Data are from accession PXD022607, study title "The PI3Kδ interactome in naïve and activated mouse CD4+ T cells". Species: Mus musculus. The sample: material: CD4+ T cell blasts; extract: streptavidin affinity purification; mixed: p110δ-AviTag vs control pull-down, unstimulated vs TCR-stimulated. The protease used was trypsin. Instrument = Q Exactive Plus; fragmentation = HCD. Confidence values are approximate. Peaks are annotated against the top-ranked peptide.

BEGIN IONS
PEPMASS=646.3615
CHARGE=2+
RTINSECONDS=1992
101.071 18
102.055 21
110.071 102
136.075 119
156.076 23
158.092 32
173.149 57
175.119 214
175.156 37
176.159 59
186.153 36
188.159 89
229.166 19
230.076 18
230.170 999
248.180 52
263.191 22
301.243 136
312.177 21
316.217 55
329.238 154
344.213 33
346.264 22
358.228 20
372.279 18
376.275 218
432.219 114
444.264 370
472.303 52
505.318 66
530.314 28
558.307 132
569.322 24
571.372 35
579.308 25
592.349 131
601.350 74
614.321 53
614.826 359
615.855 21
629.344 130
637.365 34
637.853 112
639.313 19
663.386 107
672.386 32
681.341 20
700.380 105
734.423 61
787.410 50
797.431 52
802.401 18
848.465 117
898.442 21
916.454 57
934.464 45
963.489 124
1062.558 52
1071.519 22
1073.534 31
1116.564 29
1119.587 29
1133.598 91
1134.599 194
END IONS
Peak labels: 376.275: y1 +K[+229.1629]; 505.318: y2 +E; 592.349: y3 +S; 663.386: y4 +A; 734.423: y5 +A; 848.465: y6 +N; 963.489: y7 +D; 329.238: b1 +[+229.1629]-V; 444.264: b2 +D; 558.307: b3 +N; 629.344: b4 +A; 700.380: b5 +A; 787.410: b6 +S; 916.454: b7 +E; 898.442: b7-H2O; 301.243: a1; 530.314: a3; 601.350: a4; 672.386: a5; 637.365: p-H2O^2+; 637.853: p-NH3^2+; 102.055: E immonium; 230.170: tag ion
Assignment: [+229.1629]-VDNAASEK[+229.1629] (confidence 0.99)
Share of listed intensity explained: 58%; Bonds covered: 7 of 7